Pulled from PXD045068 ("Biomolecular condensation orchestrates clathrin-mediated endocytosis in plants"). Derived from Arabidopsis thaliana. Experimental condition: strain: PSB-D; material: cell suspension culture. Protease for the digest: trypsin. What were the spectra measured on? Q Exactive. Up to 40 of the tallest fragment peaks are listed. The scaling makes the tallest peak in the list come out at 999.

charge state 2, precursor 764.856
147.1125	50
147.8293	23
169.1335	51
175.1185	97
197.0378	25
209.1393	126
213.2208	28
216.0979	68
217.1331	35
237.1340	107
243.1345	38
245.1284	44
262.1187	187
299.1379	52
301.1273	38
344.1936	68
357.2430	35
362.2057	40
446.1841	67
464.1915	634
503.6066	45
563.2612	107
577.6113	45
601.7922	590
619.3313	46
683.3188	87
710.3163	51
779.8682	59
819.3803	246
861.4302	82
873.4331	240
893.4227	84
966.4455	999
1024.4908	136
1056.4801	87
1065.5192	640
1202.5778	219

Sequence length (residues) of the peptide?
It has 12 residues.

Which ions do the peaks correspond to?
175.1185 y1
209.1393 internal HV-CO
237.1340 internal HV
243.1345 internal EL
299.1379 a2
301.1273 internal YH
446.1841 b3-H2O
464.1915 b3
563.2612 b4
601.7922 y10++
683.3188 y11++
819.3803 y7
966.4455 y8
1065.5192 y9
1202.5778 y10

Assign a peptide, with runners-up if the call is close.
YYHVFSEGELER
Match confidence: 99%
Also possible: n/a